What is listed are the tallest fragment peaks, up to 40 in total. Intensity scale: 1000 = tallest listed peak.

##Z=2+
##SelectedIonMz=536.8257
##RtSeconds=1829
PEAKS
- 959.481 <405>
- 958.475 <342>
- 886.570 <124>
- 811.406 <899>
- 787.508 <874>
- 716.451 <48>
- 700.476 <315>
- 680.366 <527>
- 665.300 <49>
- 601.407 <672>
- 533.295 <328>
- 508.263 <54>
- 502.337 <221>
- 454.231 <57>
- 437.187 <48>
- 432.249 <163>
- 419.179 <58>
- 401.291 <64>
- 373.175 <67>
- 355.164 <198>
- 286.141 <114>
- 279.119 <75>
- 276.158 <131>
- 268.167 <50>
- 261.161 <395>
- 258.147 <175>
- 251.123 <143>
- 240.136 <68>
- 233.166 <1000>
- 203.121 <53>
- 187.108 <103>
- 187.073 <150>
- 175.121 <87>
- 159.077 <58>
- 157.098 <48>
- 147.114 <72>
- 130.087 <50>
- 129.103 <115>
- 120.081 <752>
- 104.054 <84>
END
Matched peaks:
| m/z | ion |
|---|---|
| 175.121 | y1 +R |
| 401.291 | y3 +LL |
| 502.337 | y4 +T |
| 601.407 | y5 +V |
| 700.476 | y6 +V |
| 787.508 | y7 +S |
| 886.570 | y8 +V |
| 187.073 | b2 +AD |
| 286.141 | b3 +V |
| 373.175 | b4 +S |
| 355.164 | b4-H2O |
| 454.231 | b5-H2O |
| 159.077 | a2 |
| 258.147 | a3 |
Ranked matches:
* ADVSVVTLLR [0.99]
Modified residues: none; Elemental formula: C47H85N13O15; Calculated monoisotopic mass: 1071.6288 Da; Precursor error: +7.5 ppm; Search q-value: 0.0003; Protein match: Tetratricopeptide repeat protein (C3Y92_16260, A0A4P6HR59); Measured neutral mass: 1071.637 Da; Stretches of unproven order: A1-D2

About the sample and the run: Sample details: material: cells; genotype: wild type; treatment: electron donor: ethanol; dose: 20 mM; medium: sulfate basal medium with cobalt and vitamin B12; time: mid-exponential phase. Enzyme: trypsin. How were the spectra acquired? On Orbitrap Exploris 480, using HCD.